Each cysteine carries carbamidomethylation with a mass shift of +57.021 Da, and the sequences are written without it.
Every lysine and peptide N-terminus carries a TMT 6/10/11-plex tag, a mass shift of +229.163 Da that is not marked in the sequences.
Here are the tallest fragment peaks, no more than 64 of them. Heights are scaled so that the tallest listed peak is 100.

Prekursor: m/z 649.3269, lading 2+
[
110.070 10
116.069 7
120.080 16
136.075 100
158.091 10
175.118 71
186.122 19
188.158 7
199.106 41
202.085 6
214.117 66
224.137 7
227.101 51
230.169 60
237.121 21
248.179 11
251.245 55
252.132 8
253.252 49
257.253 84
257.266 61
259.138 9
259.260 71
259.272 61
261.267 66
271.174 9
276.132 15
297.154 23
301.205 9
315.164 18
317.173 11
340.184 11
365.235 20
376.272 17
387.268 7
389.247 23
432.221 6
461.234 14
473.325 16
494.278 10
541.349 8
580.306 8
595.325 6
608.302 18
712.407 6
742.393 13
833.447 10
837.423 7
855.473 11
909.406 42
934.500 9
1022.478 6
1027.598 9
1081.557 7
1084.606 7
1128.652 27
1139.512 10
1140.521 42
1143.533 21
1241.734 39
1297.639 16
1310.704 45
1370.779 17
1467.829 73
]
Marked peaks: 120.080 [imm(F)], 158.091 [y1-NH3], 175.118 [y1], 230.169 [cleaved tag], 259.138 [y2-NH3], 301.205 [b1], 389.247 [y3], 461.234 [b2], 580.306 [a3], 608.302 [b3], 837.423 [y6], 909.406 [b5], 1297.639 [parent]
Ranking: {"ACFWDLTR": "fairly confident, 90%"}
PTMs: only the fixed ones | Elemental formula: C56[13C]4H89N14[15N]O15S | Calculated monoisotopic mass: 1296.6488 Da | Share of listed intensity explained: 18% | Bonds covered: 5 of 7 | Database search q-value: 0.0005 | Species: Mytilus galloprovincialis | Residues the ladder does not order: W4-D5, L6-T7

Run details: The sample material stems from Mytilus galloprovincialis. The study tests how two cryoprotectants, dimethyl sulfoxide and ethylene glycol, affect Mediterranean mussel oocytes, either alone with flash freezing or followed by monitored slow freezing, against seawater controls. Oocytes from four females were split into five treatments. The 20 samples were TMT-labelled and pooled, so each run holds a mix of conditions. Sample conditions: material: oocytes; multiplexed conditions: seawater control, DMSO 1.5 M, ethylene glycol 1.5 M, each cryoprotectant with flash freezing or monitored slow freezing; fraction: 7. The enzyme used for digestion was trypsin. The data come from LTQ Orbitrap Elite.